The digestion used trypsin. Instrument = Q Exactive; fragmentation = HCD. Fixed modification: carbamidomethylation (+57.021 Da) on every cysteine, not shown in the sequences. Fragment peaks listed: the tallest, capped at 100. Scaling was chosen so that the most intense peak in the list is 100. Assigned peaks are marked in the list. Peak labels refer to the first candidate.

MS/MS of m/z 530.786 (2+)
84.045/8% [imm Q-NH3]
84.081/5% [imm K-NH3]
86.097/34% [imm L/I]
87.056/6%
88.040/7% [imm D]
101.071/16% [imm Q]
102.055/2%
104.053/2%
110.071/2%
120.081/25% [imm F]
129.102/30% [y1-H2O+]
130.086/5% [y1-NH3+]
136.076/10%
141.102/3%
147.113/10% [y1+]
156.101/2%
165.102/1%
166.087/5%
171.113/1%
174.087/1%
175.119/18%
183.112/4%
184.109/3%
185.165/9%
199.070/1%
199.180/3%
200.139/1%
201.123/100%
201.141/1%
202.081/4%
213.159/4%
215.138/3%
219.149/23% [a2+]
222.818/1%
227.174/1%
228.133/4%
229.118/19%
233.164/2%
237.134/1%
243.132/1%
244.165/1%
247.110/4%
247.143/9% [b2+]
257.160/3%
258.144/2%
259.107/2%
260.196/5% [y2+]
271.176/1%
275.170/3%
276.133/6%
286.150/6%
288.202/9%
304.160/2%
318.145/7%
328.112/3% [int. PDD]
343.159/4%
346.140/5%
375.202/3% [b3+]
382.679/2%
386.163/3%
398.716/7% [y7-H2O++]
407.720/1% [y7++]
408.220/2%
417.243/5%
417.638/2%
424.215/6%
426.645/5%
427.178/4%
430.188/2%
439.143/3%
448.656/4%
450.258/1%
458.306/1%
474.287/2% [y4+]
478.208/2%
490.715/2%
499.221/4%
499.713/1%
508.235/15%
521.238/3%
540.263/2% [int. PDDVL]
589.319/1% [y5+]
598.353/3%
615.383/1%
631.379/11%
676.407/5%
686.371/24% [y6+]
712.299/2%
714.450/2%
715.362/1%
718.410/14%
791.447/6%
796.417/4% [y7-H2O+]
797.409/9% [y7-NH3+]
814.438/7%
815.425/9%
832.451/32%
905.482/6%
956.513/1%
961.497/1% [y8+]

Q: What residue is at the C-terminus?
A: K, that is, lysine.

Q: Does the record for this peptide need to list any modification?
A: Negative.

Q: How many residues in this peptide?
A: 9 amino acid residues.

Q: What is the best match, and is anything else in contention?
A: {"VFQPDDVLK": "very high"}

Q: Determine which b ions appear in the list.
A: b2 and b3.

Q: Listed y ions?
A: y1, y2, y4, y5, y6, y7 and y8.